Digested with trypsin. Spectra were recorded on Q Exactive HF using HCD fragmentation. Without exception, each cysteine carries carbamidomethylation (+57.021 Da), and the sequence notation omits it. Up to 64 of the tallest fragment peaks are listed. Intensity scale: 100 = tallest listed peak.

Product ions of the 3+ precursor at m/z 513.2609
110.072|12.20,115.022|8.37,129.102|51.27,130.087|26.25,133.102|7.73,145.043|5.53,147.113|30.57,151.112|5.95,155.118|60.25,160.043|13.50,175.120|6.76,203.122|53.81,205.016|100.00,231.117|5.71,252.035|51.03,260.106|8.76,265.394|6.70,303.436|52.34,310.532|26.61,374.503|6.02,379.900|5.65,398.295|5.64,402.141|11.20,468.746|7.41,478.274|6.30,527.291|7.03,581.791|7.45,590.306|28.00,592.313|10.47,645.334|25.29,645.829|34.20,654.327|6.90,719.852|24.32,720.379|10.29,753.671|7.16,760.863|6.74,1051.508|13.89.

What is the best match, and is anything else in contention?
- VMQKDSEKNMSIK 99%

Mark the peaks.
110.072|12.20 ?,115.022|8.37 ?,129.102|51.27 y1-H2O+,130.087|26.25 y1-NH3+,133.102|7.73 ?,145.043|5.53 ?,147.113|30.57 y1+,151.112|5.95 ?,155.118|60.25 ?,160.043|13.50 ?,175.120|6.76 ?,203.122|53.81 a2+,205.016|100.00 ?,231.117|5.71 b2+,252.035|51.03 ?,260.106|8.76 ?,265.394|6.70 ?,303.436|52.34 ?,310.532|26.61 ?,374.503|6.02 ?,379.900|5.65 ?,398.295|5.64 ?,402.141|11.20 ?,468.746|7.41 y8++,478.274|6.30 y4+,527.291|7.03 ?,581.791|7.45 y10-NH3++,590.306|28.00 y10++,592.313|10.47 y5+,645.334|25.29 y11-H2O++,645.829|34.20 y11-NH3++,654.327|6.90 y11++,719.852|24.32 y12++,720.379|10.29 ?,753.671|7.16 ?,760.863|6.74 ?,1051.508|13.89 y9+.